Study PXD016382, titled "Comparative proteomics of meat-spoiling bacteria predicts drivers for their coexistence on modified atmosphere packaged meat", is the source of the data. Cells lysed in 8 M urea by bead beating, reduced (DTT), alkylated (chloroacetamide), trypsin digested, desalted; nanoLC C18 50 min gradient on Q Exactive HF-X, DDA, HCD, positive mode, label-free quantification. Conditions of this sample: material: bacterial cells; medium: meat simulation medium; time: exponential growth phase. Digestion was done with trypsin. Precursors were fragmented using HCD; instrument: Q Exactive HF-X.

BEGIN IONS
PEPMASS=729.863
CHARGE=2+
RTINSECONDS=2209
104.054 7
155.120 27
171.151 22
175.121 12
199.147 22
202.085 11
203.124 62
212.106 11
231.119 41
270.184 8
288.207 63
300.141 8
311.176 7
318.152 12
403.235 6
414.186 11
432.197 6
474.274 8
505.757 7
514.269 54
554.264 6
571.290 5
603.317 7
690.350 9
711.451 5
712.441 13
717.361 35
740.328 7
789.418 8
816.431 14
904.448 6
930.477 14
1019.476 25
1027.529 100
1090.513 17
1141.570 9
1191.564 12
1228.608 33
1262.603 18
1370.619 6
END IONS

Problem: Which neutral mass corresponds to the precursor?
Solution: 1457.711 Da, which is the difference m/z − 1.00728 multiplied by 2.

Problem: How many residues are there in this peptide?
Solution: Number of residues: 13.

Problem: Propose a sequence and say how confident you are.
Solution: VMSNPNVNEADIR
Confidence in the match: 99%

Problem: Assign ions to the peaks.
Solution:
y1 175.121
y2 288.207
y3 403.235
y4 474.274
y5 603.317
y6 717.361
y7 816.431
y8 930.477
y9 1027.529
y9++ 514.269
y10 1141.570
y10++ 571.290
y11 1228.608
b2 231.119
b3 318.152
b4 432.197
y9-NH3++ 505.757
b3-H2O 300.141
b4-H2O 414.186
a2 203.124
internal-SN 202.085
internal-NP 212.106
internal-PNV 311.176
internal-PNVNE 554.264
Imm-M 104.054

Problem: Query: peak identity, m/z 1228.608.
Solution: Ion: y11. m/z: 1228.608. Corresponds to the last 11 residues (SNPNVNEADIR), charge 1+.

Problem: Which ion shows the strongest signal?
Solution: The peak at m/z 1027.529 is y9: the last 9 residues (PNVNEADIR), charge 1+.

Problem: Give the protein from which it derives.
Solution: Ribonuclease J (rnj, A0A9Q3SU87, Leuconostoc gasicomitatum), residues 520 to 532.